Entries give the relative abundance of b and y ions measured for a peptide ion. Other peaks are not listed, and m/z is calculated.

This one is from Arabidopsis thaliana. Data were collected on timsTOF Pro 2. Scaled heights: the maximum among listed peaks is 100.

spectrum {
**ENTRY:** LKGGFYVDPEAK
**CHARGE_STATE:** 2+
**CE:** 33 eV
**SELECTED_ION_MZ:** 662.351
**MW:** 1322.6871
m/z (Th)	height	annotation
242.186	43.7	b2
444.245	50.8	y4
503.298	59.1	b5
559.272	59.1	y5
658.341	34.8	y6
666.361	24.9	b6
765.429	39.2	b7
880.456	100.0	b8
1082.515	50.8	y10
1177.589	48.1	b11
}

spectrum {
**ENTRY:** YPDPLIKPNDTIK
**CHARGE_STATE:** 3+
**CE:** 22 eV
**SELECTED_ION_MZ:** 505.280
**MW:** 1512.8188
m/z (Th)	height	annotation
344.187	100.0	y6^2
361.245	36.5	y3
376.150	23.3	b3
476.271	45.5	y4
569.845	45.9	y10^2
577.298	37.2	b10^2
627.359	62.4	y11^2
675.885	39.5	y12^2
684.364	38.4	b12^2
687.367	36.5	y6
699.371	42.8	b6
815.462	32.0	y7
928.546	25.9	y8
1138.683	42.5	y10
}

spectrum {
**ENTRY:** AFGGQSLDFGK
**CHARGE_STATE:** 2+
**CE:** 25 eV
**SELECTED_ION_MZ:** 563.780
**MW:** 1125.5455
m/z (Th)	height	annotation
351.203	35.7	y3
466.230	39.8	y4
666.346	100.0	y6
851.426	4.1	y8
908.447	61.1	y9
923.426	37.5	b9
1055.516	36.6	y10
}

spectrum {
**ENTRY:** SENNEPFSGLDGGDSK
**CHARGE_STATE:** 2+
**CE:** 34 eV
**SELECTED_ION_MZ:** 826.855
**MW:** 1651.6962
m/z (Th)	height	annotation
463.215	81.0	y5
574.210	57.8	b5
578.242	57.8	y6
691.326	28.2	y7
818.332	7.0	b7
835.379	36.6	y9
905.364	92.2	b8
1075.469	62.7	b10
1079.500	69.7	y11
1190.496	100.0	b11
1322.586	47.9	y13
1436.629	75.3	y14
}

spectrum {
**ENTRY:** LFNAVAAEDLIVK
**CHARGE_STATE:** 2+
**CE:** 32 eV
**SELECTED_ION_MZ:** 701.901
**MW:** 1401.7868
m/z (Th)	height	annotation
375.203	51.5	b3
446.240	64.6	b4
545.308	20.2	b5
587.376	44.9	y5
616.345	44.4	b6
687.382	42.4	b7
716.419	14.1	y6
787.456	100.0	y7
858.493	40.9	y8
957.562	38.4	y9
1028.599	30.8	y10
1142.642	41.9	y11
}

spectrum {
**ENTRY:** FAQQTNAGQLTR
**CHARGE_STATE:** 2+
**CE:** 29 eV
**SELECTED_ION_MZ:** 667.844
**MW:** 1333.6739
m/z (Th)	height	annotation
517.309	98.9	y4
690.321	79.5	b6
759.411	100.0	y7
860.458	54.5	y8
988.517	52.3	y9
1116.576	68.2	y10
}

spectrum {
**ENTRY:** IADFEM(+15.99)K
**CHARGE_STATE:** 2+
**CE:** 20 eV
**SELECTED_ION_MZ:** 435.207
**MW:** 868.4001
m/z (Th)	height	annotation
294.148	8.9	y2
300.155	25.7	b3
423.191	21.6	y3
570.259	46.9	y4
685.286	49.9	y5
756.323	100.0	y6
}

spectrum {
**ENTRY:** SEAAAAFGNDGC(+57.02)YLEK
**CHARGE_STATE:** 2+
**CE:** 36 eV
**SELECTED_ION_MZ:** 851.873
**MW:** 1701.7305
m/z (Th)	height	annotation
217.082	49.1	b2
359.156	21.3	b4
389.239	19.1	y3
430.193	100.0	b5
501.230	39.7	b6
552.303	52.0	y4
648.299	54.9	b7
705.320	56.3	b8
712.333	26.0	y5
769.355	32.5	y6
884.382	28.9	y7
991.412	16.6	b11
998.425	26.7	y8
1055.446	36.8	y9
1202.515	19.1	y10
1273.552	23.5	y11
1344.589	29.6	y12
1415.626	11.6	y13
1427.590	30.0	b14
}

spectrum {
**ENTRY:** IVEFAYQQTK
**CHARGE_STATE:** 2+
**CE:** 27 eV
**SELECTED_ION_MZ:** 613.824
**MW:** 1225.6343
m/z (Th)	height	annotation
504.278	100.0	y4
560.308	57.9	b5
667.341	71.9	y5
738.378	72.8	y6
885.446	65.8	y7
1014.489	78.1	y8
1113.557	51.8	y9
}

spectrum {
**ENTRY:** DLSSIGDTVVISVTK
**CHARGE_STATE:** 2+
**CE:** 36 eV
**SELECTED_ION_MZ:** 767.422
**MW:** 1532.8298
m/z (Th)	height	annotation
434.261	100.0	y4
547.345	42.1	y5
573.288	27.6	b6
646.413	36.5	y6
846.529	35.5	y8
961.556	18.7	y9
1018.578	63.6	y10
1131.662	31.3	y11
1305.726	39.7	y13
}

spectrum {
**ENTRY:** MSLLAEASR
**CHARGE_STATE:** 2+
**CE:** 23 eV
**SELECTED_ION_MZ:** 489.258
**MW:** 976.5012
m/z (Th)	height	annotation
219.080	62.5	b2
262.151	62.5	y2
445.248	55.6	b4
462.231	94.6	y4
533.268	100.0	y5
646.352	93.1	y6
759.436	4.8	y7
846.468	50.8	y8
}